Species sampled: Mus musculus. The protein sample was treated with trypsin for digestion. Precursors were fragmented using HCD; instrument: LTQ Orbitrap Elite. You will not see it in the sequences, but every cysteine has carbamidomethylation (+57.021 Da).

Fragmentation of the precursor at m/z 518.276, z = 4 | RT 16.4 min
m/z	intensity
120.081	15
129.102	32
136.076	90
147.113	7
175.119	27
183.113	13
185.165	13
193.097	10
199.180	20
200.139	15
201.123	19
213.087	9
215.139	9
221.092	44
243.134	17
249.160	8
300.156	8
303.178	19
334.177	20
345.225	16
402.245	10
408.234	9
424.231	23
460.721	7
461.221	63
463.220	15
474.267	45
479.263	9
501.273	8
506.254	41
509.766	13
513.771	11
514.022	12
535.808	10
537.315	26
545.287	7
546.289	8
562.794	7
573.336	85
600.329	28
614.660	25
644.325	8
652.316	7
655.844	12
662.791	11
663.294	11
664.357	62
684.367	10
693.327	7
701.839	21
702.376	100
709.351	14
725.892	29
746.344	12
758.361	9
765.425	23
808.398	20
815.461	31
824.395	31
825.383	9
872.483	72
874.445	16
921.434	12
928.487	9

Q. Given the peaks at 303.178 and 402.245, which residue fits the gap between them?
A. Gap: 99.067 | Match: valine (V) | Residue mass: 99.068

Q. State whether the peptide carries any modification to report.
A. No, there is none to report.

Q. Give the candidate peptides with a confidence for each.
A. EVGRLIDYIHKDDNVQR
Probability correct: 90%

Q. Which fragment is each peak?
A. Y immonium (136.076) | y1 (175.119) | a2 (201.123) | y2 (303.178) | y3 (402.245) | b4-H2O (424.231) | y8++ (506.254) | precursor-H2O++++ (513.771) | precursor-NH3++++ (514.022) | b5-H2O (537.315) | y9++ (562.794) | y15+++ (614.660) | y10++ (644.325) | y11-NH3++ (693.327) | y11++ (701.839) | y6 (746.344) | b7-H2O (765.425) | y7 (874.445) | b8-H2O (928.487)

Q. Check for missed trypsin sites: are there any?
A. Total missed: 2 (after R4 and K11).